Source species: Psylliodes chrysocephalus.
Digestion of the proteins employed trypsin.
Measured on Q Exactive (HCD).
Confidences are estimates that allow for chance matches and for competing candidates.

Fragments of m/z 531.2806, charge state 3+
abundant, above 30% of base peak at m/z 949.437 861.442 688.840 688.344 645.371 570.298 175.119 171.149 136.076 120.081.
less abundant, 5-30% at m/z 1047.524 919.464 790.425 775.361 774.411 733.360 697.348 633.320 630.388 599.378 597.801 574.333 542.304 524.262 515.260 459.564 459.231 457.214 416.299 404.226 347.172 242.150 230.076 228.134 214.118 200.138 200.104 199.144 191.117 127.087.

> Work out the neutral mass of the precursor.
With 1.00728 as the proton mass, (m/z − 1.00728) × 3 = 1590.820 Da.

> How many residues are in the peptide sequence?
The peptide is 13 residues long.

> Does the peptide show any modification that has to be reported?
Yes, it carries carbamidomethylation on C8.

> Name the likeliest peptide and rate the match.
VVQAFQEC(cam)VDLKR
Confidence: almost certain
Other possibilities: n/a

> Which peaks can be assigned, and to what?
  120.08 immonium F
  171.15 a2
  175.12 y1
  199.14 b2
  200.10 internal QA
  200.14 y3-NH3++
  228.13 internal VQ
  347.17 internal QAF
  416.30 y3
  515.26 y8-H2O++
  524.26 y8++
  597.80 y9++
  630.39 y5
  633.32 y10++
  688.34 y11-H2O++
  688.84 y11-NH3++
  697.35 y11++
  790.43 y6
  919.46 y7
  1047.52 y8
Likely interfering peptide: DRANIYSELQQTR, charge 3, m/z 531.94; its peaks: y3 404.23, b4 457.21, b5 570.30, y5 645.37, b6 733.36, y6 774.41, y7 861.44, b8 949.44